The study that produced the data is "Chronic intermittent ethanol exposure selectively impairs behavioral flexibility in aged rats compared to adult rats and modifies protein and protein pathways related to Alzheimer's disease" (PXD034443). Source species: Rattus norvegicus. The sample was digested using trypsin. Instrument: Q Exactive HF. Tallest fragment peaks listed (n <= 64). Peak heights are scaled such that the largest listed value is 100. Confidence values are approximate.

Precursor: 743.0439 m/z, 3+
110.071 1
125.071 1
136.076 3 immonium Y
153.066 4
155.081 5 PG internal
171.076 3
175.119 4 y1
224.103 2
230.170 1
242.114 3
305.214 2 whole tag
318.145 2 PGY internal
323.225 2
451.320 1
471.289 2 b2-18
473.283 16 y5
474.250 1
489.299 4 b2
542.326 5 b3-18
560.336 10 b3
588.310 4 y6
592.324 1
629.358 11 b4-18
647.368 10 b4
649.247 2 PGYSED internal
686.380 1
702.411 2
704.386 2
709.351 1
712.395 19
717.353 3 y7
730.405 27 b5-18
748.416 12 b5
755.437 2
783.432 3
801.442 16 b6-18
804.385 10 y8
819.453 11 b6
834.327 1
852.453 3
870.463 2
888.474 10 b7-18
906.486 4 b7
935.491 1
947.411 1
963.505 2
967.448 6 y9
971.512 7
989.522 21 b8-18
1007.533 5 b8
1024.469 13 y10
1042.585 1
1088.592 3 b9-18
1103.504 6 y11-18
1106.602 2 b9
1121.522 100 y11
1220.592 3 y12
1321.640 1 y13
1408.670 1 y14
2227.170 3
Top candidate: (+304.21)-PSASTASTVPGYSEDGGALR [almost certain]
Mods: a TMTpro tag on the N-terminus
Calculated mass: 2226.1089 Da
Error: +0.4 ppm
Explained intensity: 82%
Backbone bonds with an ion: 15 of 19
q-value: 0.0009
Precursor neutral mass: 2226.110 Da